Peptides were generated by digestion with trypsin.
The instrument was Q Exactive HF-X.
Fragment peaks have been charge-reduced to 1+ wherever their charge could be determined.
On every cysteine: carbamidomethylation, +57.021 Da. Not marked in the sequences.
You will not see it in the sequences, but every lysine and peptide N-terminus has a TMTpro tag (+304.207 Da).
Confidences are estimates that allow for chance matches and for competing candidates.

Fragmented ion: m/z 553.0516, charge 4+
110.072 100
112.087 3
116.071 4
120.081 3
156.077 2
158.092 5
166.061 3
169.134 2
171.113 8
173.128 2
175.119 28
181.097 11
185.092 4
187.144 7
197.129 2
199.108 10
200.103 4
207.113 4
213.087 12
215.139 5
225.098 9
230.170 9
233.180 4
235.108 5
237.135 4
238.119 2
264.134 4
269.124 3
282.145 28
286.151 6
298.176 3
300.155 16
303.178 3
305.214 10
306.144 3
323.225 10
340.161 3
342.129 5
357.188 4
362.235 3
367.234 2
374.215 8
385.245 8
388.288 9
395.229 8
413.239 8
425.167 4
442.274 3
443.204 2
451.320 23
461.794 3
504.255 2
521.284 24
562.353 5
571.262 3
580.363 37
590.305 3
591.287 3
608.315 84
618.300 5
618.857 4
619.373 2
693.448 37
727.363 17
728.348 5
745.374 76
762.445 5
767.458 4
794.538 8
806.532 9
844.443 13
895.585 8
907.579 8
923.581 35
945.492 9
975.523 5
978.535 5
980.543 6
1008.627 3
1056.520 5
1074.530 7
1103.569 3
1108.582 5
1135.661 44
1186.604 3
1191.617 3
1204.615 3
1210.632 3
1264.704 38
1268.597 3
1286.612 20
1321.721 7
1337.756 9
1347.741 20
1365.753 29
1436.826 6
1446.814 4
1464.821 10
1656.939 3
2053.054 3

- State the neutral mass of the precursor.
  Taking the proton mass 1.00728 off the m/z and then multiplying by 4 gives 2208.177 Da.

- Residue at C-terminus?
  Arginine (R).

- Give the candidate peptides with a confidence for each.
  GKEPDETVHSFAQR (near certain)

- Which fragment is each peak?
  110.072 [imm. H], 112.087 [imm. R-NH3], 120.081 [imm. F], 158.092 [y1-NH3+], 175.119 [y1+], 185.092 [int PD-CO], 200.103 [int AQ], 207.113 [int SF-CO], 213.087 [int PD], 225.098 [int HS], 235.108 [int SF], 237.135 [int VH], 286.151 [y2-NH3+], 303.178 [y2+], 305.214 [cleaved tag], 306.144 [int SFA], 342.129 [int EPD], 357.188 [y3-NH3+], 362.235 [b1+], 374.215 [y3+], 443.204 [int HSFA], 504.255 [y4-NH3+], 521.284 [y4+], 562.353 [int KE], 590.305 [y5-H2O+], 591.287 [y5-NH3+], 608.315 [y5+], 727.363 [y6-H2O+], 728.348 [y6-NH3+], 745.374 [y6+], 794.538 [b2+], 844.443 [y7+], 895.585 [a3+], 923.581 [b3+], 945.492 [y8+], 1056.520 [y9-H2O+], 1074.530 [y9+], 1135.661 [b5+], 1264.704 [b6+], 1268.597 [y11-H2O+], 1286.612 [y11+], 1337.756 [a7+], 1347.741 [b7-H2O+], 1365.753 [b7+], 1436.826 [a8+], 1446.814 [b8-H2O+], 1464.821 [b8+]

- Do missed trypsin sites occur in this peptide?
  The count is 1, after K2.

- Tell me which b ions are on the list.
  b1, b2, b3, b5, b6, b7 and b8.

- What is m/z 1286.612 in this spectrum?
  The ion y11+ gives the peak at m/z 1286.612; it corresponds to the last 11 residues (PDETVHSFAQR), charge 1+.